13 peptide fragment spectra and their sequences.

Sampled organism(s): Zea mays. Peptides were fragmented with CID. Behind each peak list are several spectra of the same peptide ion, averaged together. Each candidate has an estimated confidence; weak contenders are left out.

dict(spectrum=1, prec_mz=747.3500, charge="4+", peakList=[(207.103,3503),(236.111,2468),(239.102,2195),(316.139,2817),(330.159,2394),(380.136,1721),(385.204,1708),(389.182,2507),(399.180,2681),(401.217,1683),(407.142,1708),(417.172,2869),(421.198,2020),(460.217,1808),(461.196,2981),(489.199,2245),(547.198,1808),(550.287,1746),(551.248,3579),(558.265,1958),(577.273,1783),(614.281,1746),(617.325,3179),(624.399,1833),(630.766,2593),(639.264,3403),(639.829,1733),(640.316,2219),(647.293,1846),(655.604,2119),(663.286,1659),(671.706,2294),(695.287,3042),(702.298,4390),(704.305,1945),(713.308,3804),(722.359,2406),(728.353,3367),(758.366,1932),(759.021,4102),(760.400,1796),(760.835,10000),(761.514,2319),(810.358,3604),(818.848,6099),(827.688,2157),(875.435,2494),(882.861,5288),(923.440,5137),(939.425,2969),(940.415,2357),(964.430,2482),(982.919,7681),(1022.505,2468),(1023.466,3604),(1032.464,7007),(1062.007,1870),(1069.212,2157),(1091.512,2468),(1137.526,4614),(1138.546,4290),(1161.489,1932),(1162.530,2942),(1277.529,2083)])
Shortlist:
#1 SFVSEYPIVSIEDPFDQDDWVHYAK (confidence 90%)
Modifications: none | Source protein: Enolase 2 (ENO2, P42895) | Species: Zea mays | Residues the ladder does not order: S1-S4, E5-Y6, E12-D13, P14-D16, Q17-W20, V21-K25
Interpreted peaks: 617.325 is y5; 1161.489 is y9; 760.835 is y12^2; 882.861 is y14^2; 939.425 is y15^2; 982.919 is y16^2; 655.604 is y16^3; 1032.464 is y17^2; 1137.526 is y19^2; 421.198 is b4; 713.308 is b6; 810.358 is b7; 923.440 is b8; 1022.505 is b9; 1023.466 is y17-H2O^2; 695.287 is b6-H2O; 1091.512 is b10-H2O; 207.103 is a2; 330.159 is internal-SIE; 380.136 is internal-SEY; 489.199 is internal-EDPF

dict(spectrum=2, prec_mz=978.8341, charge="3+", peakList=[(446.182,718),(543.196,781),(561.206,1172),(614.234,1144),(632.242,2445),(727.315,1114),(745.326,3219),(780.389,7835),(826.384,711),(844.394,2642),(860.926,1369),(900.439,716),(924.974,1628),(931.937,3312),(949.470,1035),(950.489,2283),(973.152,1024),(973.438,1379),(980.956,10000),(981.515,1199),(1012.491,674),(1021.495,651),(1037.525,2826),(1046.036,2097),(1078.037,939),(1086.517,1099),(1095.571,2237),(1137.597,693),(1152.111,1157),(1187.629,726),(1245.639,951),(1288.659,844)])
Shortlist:
#1 SAEASDALVEIKPGEIGMVSGIPEEHLR (confidence 90%)
Modifications: none | Residues the ladder does not order: S1-A4, P13-V19, P23-R28
Interpreted peaks: 780.389 is y6; 950.489 is y8; 1037.525 is y9; 860.926 is y16^2; 924.974 is y17^2; 981.515 is y18^2; 1046.036 is y19^2; 1095.571 is y20^2; 1152.111 is y21^2; 1187.629 is y22^2; 1288.659 is y24^2; 446.182 is b5; 561.206 is b6; 632.242 is b7; 745.326 is b8; 844.394 is b9; 973.438 is b10; 1086.517 is b11; 949.470 is b19^2; 1021.495 is b21^2; 1078.037 is b22^2; 543.196 is b6-H2O; 614.234 is b7-H2O; 727.315 is b8-H2O; 826.384 is b9-H2O; 1012.491 is b21-H2O^2; 973.152 is precursor-NH3^3

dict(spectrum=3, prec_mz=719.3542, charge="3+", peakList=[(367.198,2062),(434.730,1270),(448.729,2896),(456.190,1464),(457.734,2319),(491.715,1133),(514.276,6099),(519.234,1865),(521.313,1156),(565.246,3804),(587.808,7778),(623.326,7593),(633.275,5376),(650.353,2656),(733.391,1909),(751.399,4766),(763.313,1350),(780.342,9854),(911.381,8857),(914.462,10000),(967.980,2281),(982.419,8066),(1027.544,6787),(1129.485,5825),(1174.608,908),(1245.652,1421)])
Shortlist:
#1 RPGPIETYIFAMFNEDQK (confidence 99%)
Modifications: none | Source protein: Glucan endo-1,3-beta-glucosidase, acidic isoform (P49237) | Species: Zea mays | Residues the ladder does not order: R1-I5, E15-K18
Interpreted peaks: 519.234 is y4; 633.275 is y5; 780.342 is y6; 911.381 is y7; 456.190 is y7^2; 982.419 is y8; 491.715 is y8^2; 1129.485 is y9; 565.246 is y9^2; 521.313 is b5; 650.353 is b6; 751.399 is b7; 914.462 is b8; 457.734 is b8^2; 1027.544 is b9; 514.276 is b9^2; 1174.608 is b10; 587.808 is b10^2; 1245.652 is b11; 623.326 is b11^2; 763.313 is y6-NH3; 733.391 is b7-H2O; 367.198 is b7-H2O^2; 448.729 is b8-H2O^2

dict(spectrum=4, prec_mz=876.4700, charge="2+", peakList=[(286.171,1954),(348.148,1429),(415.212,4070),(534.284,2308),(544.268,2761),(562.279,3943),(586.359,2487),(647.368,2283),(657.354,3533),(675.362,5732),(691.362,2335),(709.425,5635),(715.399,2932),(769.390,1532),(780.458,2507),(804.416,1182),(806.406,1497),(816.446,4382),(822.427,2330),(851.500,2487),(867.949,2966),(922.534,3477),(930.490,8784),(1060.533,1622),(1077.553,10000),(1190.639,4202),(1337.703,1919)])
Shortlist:
#1 TLAEFLFNTENALIR (confidence 99%)
Modifications: none | Residues the ladder does not order: T1-L2, N11-R15
Interpreted peaks: 586.359 is y5; 715.399 is y6; 816.446 is y7; 930.490 is y8; 1077.553 is y9; 1190.639 is y10; 1337.703 is y11; 769.390 is y13^2; 286.171 is b3; 415.212 is b4; 562.279 is b5; 675.362 is b6; 822.427 is b7; 1060.533 is y9-NH3; 544.268 is b5-H2O; 657.354 is b6-H2O; 804.416 is b7-H2O; 534.284 is a5; 647.368 is a6; 867.949 is precursor-NH3^2; 348.148 is internal-AEF

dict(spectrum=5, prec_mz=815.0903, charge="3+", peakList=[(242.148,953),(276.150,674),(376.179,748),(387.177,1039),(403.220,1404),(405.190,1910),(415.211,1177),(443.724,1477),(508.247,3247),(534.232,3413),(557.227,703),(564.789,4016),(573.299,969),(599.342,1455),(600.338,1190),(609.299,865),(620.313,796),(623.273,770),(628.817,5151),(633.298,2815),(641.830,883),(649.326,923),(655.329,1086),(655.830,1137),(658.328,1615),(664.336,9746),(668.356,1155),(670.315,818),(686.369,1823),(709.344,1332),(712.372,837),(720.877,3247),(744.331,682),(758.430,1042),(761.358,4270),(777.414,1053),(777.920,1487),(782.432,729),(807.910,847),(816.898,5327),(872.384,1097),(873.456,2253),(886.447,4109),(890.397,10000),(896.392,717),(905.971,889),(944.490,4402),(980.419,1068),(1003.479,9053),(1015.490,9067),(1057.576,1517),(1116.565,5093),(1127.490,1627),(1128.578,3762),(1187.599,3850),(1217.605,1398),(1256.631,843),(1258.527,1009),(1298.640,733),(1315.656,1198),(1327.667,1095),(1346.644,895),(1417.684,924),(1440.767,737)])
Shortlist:
#1 RLESLSEAELQALLEQVEEEK (confidence 99%)
Modifications: none | Residues the ladder does not order: R1-L5, E7-A8, E20-K21
Interpreted peaks: 276.150 is y2; 405.190 is y3; 534.232 is y4; 633.298 is y5; 761.358 is y6; 890.397 is y7; 1003.479 is y8; 1116.565 is y9; 1187.599 is y10; 1315.656 is y11; 658.328 is y11^2; 599.342 is b5; 686.369 is b6; 886.447 is b8; 443.724 is b8^2; 1015.490 is b9; 508.247 is b9^2; 1128.578 is b10; 564.789 is b10^2; 1256.631 is b11; 628.817 is b11^2; 1327.667 is b12; 664.336 is b12^2; 720.877 is b13^2; 777.414 is b14^2; 905.971 is b16^2; 387.177 is y3-H2O; 744.331 is y6-NH3; 872.384 is y7-H2O; 1298.640 is y11-NH3; 649.326 is y11-H2O^2; 668.356 is b6-H2O; 620.313 is b11-NH3^2; 655.329 is b12-H2O^2; 655.830 is b12-NH3^2; 712.372 is b13-NH3^2; 242.148 is internal-LQ; 777.920 is b14^2+i

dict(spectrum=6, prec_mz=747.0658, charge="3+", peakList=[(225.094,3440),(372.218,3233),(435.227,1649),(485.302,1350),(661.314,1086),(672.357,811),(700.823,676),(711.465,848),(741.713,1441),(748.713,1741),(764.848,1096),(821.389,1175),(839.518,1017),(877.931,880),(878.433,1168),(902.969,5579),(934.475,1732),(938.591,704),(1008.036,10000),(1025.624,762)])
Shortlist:
#1 SHPIPNTNESHSVQIILPQK (confidence 90%)
Modifications: none | Residues the ladder does not order: S1-H2, P3-I4, P5-H11, P18-K20
Interpreted peaks: 372.218 is y3; 485.302 is y4; 711.465 is y6; 839.518 is y7; 938.591 is y8; 1025.624 is y9; 902.969 is y16^2; 1008.036 is y18^2; 672.357 is y18^3; 225.094 is b2; 435.227 is b4; 700.823 is b13^2; 764.848 is b14^2; 821.389 is b15^2; 877.931 is b16^2; 934.475 is b17^2; 878.433 is b16^2+i

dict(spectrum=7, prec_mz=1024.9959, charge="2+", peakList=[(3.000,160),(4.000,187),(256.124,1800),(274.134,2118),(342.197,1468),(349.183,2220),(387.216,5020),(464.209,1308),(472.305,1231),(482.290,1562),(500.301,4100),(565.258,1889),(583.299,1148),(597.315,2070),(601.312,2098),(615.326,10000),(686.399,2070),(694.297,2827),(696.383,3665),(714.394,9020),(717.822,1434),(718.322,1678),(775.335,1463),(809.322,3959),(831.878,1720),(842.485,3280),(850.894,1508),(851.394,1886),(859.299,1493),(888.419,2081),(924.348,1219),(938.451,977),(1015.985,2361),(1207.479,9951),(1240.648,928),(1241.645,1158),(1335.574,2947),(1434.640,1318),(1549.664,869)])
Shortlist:
#1 SSVLLDVKPWDDETDMAK (confidence 99%)
Modifications: none | Residues the ladder does not order: S1-V3, P9-W10, M16-K18
Interpreted peaks: 349.183 is y3; 464.209 is y4; 565.258 is y5; 694.297 is y6; 809.322 is y7; 924.348 is y8; 1207.479 is y10; 1335.574 is y11; 1434.640 is y12; 717.822 is y12^2; 1549.664 is y13; 775.335 is y13^2; 831.878 is y14^2; 888.419 is y15^2; 274.134 is b3; 387.216 is b4; 500.301 is b5; 615.326 is b6; 714.394 is b7; 842.485 is b8; 1240.648 is b11; 850.894 is b15^2; 256.124 is b3-H2O; 482.290 is b5-H2O; 597.315 is b6-H2O; 696.383 is b7-H2O; 472.305 is a5; 686.399 is a7; 1015.985 is precursor-H2O^2; 342.197 is internal-LLD; 718.322 is y12^2+i; 851.394 is b15^2+i; 1241.645 is b11+i

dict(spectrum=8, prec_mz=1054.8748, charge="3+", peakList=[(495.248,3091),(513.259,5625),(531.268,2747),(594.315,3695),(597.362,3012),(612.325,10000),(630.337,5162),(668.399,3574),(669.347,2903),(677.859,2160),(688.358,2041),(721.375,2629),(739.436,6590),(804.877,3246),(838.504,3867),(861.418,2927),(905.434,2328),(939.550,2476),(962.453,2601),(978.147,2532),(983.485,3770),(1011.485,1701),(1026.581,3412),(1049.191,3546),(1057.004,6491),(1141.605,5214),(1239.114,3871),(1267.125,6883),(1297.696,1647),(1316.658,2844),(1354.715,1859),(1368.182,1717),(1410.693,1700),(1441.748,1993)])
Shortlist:
#1 TIQSTVGPDEHVIC[Carbamidomethyl]ALSGGVDSTVAATLVHK (confidence 90%)
Modifications: carbamidomethylation on C14 | Residues the ladder does not order: T1-I2, S4-T5, G7-A15, G19-V20, T27-K31
Interpreted peaks: 597.362 is y5; 668.399 is y6; 739.436 is y7; 838.504 is y8; 939.550 is y9; 1026.581 is y10; 1141.605 is y11; 1297.696 is y13; 1354.715 is y14; 677.859 is y14^2; 1441.748 is y15; 721.375 is y15^2; 1267.125 is y25^2; 1316.658 is y26^2; 1410.693 is y28^2; 983.485 is y29^3; 531.268 is b5; 630.337 is b6; 804.877 is b15^2; 861.418 is b16^2; 1011.485 is b20^2; 513.259 is b5-H2O; 612.325 is b6-H2O; 669.347 is b7-H2O; 1049.191 is precursor-NH3^3

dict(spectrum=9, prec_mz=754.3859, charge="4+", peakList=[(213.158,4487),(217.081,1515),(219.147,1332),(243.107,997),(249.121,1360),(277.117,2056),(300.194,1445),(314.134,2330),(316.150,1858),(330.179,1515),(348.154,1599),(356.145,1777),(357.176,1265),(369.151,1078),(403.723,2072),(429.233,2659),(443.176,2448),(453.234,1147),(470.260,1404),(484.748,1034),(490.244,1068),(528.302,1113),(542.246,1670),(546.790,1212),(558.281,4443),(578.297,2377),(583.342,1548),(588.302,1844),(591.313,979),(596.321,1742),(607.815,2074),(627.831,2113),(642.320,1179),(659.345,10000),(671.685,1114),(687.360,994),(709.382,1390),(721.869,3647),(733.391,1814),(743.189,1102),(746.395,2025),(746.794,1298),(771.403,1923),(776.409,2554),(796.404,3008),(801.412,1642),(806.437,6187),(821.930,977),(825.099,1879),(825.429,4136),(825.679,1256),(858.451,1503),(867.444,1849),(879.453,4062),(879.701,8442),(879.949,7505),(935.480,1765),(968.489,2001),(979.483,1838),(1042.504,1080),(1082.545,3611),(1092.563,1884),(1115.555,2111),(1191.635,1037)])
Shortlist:
#1 SPEEVFEALKNQTVDLVFTAHPTQSAR (confidence 99%)
Modifications: none | Source protein: Phosphoenolpyruvate carboxylase 1 (PEP1, P04711) | Species: Zea mays | Residues the ladder does not order: S1-E3, F6-A8, K10-Q12, D15-L16, P22-R27
Interpreted peaks: 659.345 is y6; 330.179 is y6^2; 796.404 is y7; 867.444 is y8; 968.489 is y9; 484.748 is y9^2; 1115.555 is y10; 558.281 is y10^2; 607.815 is y11^2; 721.869 is y13^2; 771.403 is y14^2; 821.930 is y15^2; 671.685 is y18^3; 709.382 is y19^3; 825.099 is y22^3; 314.134 is b3; 443.176 is b4; 542.246 is b5; 642.320 is y6-NH3; 316.150 is internal-TVD; 348.154 is internal-FEA; 356.145 is internal-PEE; 429.233 is internal-TVDL; 825.429 is y22^3+i

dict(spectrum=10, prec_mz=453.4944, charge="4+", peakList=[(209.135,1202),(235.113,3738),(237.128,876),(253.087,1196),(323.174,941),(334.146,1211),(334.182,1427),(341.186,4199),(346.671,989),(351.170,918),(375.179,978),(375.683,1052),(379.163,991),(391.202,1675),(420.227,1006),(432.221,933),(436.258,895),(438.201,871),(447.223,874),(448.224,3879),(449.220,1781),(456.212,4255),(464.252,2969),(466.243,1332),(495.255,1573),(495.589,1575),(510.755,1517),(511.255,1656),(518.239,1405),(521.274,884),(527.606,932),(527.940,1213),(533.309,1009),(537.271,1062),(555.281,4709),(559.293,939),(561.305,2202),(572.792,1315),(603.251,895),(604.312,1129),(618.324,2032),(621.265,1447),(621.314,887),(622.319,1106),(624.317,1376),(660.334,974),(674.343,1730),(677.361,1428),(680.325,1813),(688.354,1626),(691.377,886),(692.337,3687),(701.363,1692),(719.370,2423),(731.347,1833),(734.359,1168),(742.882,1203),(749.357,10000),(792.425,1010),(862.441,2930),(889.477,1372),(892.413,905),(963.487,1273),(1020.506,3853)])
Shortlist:
#1 TKPHVN[Deamidated]IGTIGHVDHGK (confidence 99%)
Modifications: deamidation on N6 | Residues the ladder does not order: T1-K2, V5-I7, H15-K17
Interpreted peaks: 341.186 is y3; 456.212 is y4; 555.281 is y5; 692.337 is y6; 346.671 is y6^2; 749.357 is y7; 375.179 is y7^2; 862.441 is y8; 963.487 is y9; 1020.506 is y10; 510.755 is y10^2; 674.343 is y13^2; 742.882 is y14^2; 495.589 is y14^3; 527.940 is y15^3; 464.252 is b4; 323.174 is y3-H2O; 438.201 is y4-H2O; 537.271 is y5-H2O; 731.347 is y7-H2O; 734.359 is y14-NH3^2; 447.223 is b4-NH3; 660.334 is b6-H2O; 466.243 is b9-H2O^2; 436.258 is a4; 604.312 is precursor^3; 209.135 is internal-HV-CO; 235.113 is internal-PH; 237.128 is internal-HV; 253.087 is internal-DH; 334.182 is internal-PHV; 511.255 is y10^2+i

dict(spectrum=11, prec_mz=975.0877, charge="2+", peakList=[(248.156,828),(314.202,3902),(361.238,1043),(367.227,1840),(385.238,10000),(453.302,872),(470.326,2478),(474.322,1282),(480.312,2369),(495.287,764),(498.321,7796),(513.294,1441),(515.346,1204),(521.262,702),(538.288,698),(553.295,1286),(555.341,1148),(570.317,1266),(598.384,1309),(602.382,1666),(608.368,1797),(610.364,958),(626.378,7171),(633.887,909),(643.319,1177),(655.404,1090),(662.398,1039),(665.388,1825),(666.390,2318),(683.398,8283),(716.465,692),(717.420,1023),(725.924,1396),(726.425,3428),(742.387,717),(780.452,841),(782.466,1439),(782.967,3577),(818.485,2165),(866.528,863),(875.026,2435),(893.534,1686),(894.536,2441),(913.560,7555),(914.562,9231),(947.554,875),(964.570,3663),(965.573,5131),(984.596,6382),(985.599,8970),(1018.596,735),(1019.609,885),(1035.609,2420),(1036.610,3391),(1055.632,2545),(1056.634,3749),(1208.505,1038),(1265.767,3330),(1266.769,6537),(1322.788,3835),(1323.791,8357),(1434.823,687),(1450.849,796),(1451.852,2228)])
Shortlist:
#1 SLLALQGPLAAPTLQ[Deamidated]LLTK (confidence 99%)
Modifications: deamidation on Q15 | Residues the ladder does not order: S1-L2, P12-T13, L14-Q15, T18-K19
Interpreted peaks: 248.156 is y2; 361.238 is y3; 474.322 is y4; 716.465 is y6; 914.562 is y8; 985.599 is y9; 1056.634 is y10; 1266.769 is y12; 633.887 is y12^2; 1323.791 is y13; 662.398 is y13^2; 1451.852 is y14; 726.425 is y14^2; 782.967 is y15^2; 818.485 is y16^2; 875.026 is y17^2; 314.202 is b3; 385.238 is b4; 498.321 is b5; 626.378 is b6; 683.398 is b7; 780.452 is b8; 893.534 is b9; 964.570 is b10; 1035.609 is b11; 1434.823 is y14-NH3; 717.420 is y14-H2O^2; 866.528 is y17-NH3^2; 367.227 is b4-H2O; 480.312 is b5-H2O; 608.368 is b6-H2O; 665.388 is b7-H2O; 666.390 is b7-NH3; 947.554 is b10-NH3; 1018.596 is b11-NH3; 470.326 is a5; 598.384 is a6; 655.404 is a7; 1019.609 is b11-NH3+i

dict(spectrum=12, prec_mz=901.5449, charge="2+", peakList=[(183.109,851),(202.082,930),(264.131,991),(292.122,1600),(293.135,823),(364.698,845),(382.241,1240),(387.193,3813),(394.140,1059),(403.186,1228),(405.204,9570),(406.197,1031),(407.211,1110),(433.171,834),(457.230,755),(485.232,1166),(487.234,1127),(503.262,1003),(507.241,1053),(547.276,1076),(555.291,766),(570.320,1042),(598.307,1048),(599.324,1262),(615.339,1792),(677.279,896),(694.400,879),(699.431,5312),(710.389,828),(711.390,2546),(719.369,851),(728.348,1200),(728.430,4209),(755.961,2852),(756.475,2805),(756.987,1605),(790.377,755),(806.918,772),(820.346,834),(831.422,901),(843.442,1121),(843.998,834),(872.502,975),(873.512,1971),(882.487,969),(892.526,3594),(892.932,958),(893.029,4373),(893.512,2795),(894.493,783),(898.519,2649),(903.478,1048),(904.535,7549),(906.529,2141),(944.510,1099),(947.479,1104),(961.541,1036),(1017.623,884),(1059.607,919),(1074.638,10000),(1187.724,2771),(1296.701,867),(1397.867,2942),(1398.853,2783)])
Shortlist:
#1 QYLPLLGLPIALYSLK (confidence 90%)
Modifications: none | Residues the ladder does not order: Q1-Y2, P4-L5, P9-I10, A11-K16
Interpreted peaks: 694.400 is y6; 904.535 is y8; 1017.623 is y9; 1074.638 is y10; 1187.724 is y11; 1397.867 is y13; 699.431 is y13^2; 755.961 is y14^2; 292.122 is b2; 405.204 is b3; 615.339 is b5; 728.430 is b6; 898.519 is b8; 387.193 is b3-H2O; 485.232 is b4-NH3; 598.307 is b5-NH3; 710.389 is b6-H2O; 711.390 is b6-NH3; 264.131 is a2; 892.526 is precursor-H2O^2; 893.029 is precursor-NH3^2; 756.475 is y14^2+i; 756.987 is y14^2+2i; 1398.853 is y13+i

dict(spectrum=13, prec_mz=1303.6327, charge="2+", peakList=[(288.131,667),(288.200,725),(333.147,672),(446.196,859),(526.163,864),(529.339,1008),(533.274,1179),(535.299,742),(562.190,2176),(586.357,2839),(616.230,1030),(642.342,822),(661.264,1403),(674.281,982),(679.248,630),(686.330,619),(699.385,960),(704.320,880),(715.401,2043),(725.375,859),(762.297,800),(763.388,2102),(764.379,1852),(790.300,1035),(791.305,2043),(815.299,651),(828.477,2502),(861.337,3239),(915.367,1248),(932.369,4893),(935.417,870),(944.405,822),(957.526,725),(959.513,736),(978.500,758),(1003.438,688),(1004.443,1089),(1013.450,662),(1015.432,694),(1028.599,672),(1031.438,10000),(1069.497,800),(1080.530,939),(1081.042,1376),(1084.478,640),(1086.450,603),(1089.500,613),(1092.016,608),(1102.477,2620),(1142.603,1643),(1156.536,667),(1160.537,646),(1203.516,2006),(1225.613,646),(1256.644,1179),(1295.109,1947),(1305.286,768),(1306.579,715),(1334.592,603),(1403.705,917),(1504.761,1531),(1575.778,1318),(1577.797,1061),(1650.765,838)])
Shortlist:
#1 SSEEEVEAAVATFNNAELEGQLIR (confidence 99%)
Modifications: none | Residues the ladder does not order: S1-E5, N15-A16, Q21-L22, I23-R24
Interpreted peaks: 288.200 is y2; 529.339 is y4; 586.357 is y5; 715.401 is y6; 828.477 is y7; 957.526 is y8; 1142.603 is y10; 1256.644 is y11; 1403.705 is y12; 1504.761 is y13; 1575.778 is y14; 562.190 is b5; 661.264 is b6; 790.300 is b7; 861.337 is b8; 932.369 is b9; 1031.438 is b10; 1102.477 is b11; 1203.516 is b12; 1084.478 is b11-H2O; 762.297 is a7; 1003.438 is a10; 1295.109 is precursor-NH3^2